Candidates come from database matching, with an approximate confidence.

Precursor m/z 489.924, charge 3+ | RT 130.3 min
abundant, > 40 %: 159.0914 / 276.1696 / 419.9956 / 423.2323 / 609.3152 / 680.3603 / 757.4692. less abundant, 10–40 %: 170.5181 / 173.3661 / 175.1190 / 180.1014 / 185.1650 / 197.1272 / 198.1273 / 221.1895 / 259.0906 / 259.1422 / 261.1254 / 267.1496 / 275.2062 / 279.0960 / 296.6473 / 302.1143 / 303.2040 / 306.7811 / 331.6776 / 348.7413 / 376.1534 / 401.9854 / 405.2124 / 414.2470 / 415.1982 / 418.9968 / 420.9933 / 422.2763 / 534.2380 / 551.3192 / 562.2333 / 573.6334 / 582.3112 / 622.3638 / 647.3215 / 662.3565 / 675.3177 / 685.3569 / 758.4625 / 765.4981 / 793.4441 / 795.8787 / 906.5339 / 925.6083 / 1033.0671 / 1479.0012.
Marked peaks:
mz,ion
275.2062,y2
422.2763,y3
551.3192,y4
680.3603,y5
793.4441,y6
906.5339,y7
261.1254,b2
376.1534,b3
562.2333,b4
675.3177,b5
662.3565,y5-18
331.6776,y5-18^2+
197.1272,b2-64
534.2380,a4
647.3215,a5
405.2124,int EFK
415.1982,int DWL
159.0914,imm W
Likeliest peptide: IM(ox)DWLIEEFKK
Assignment confidence: near certain, 99%
Could also be: none in contention
Mods: oxidation on M2
Chemical formula: C69H106N14O19S
Calculated mass: 1466.7479 Da
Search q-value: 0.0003
Neutral mass: 1466.750 Da

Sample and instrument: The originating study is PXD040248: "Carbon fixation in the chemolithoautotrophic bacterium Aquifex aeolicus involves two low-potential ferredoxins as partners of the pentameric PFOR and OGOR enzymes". The sample comes from Aquifex aeolicus. Proteolysis was carried out with trypsin. Fragmentation was carried out by HCD, with Q Exactive as the instrument.